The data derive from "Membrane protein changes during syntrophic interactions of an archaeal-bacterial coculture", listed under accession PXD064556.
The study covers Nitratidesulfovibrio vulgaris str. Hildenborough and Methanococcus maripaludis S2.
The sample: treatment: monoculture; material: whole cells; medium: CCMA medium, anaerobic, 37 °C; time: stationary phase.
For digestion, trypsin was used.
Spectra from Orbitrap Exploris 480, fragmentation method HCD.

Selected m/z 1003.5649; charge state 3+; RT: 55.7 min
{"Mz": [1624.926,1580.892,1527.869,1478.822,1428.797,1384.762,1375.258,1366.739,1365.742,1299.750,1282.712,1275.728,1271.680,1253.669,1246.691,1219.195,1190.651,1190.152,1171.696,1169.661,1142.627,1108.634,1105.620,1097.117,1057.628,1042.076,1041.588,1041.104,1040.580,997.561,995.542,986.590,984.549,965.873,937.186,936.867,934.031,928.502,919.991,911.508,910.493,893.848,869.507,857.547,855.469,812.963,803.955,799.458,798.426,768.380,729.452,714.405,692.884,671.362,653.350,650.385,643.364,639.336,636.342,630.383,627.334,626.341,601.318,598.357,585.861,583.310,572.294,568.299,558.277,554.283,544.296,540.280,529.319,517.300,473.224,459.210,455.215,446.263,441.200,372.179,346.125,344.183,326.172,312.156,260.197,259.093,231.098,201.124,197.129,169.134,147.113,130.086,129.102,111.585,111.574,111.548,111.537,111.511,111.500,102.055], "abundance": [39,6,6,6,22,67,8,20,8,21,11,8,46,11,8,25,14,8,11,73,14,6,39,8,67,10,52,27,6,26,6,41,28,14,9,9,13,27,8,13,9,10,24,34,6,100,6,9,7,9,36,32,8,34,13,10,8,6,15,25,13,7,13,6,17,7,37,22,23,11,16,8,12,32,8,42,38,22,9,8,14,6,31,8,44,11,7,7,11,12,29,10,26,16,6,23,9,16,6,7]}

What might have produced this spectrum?
LSEELVKELTELPVEELAEKVIAGEIK
ID confidence: high
Competing matches: nothing close

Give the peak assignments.
147.113 y1, 260.197 y2, 446.263 y4, 517.300 y5, 630.383 y6, 729.452 y7, 857.547 y8, 986.590 y9, 1057.628 y10, 529.319 y10++, 585.861 y11++, 1299.750 y12, 650.385 y12++, 1428.797 y13, 1527.869 y14, 1624.926 y15, 812.963 y15++, 869.507 y16++, 934.031 y17++, 984.549 y18++, 1041.104 y19++, 1105.620 y20++, 1169.661 y21++, 1219.195 y22++, 1275.728 y23++, 893.848 y24+++, 965.873 y26+++, 201.124 b2, 459.210 b4, 572.294 b5, 671.362 b6, 799.458 b7, 928.502 b8, 1041.588 b9, 1142.627 b10, 1271.680 b11, 636.342 b11++, 1384.762 b12, 692.884 b12++, 1580.892 b14, 855.469 b15++, 919.991 b16++, 1190.152 b21++, 1246.691 b22++, 1375.258 b25++, 129.102 y1-H2O, 130.086 y1-NH3, 803.955 y15-H2O++, 312.156 b3-H2O, 441.200 b4-H2O, 554.283 b5-H2O, 653.350 b6-H2O, 910.493 b8-H2O, 1253.669 b11-H2O, 627.334 b11-H2O++, 1366.739 b12-H2O, 544.296 a5, 643.364 a6, 997.561 prec-H2O+++, 169.134 int. PV-CO, 197.129 int. PV, 231.098 int. TE, 259.093 int. EE, 326.172 int. PVE, 344.183 int. ELT, 346.125 int. SEE, 372.179 int. EEL, 455.215 int. PVEE, 473.224 int. ELTE, 568.299 int. PVEEL, 639.336 int. PVEELA, 102.055 immonium E, 1190.651 b21++ M+1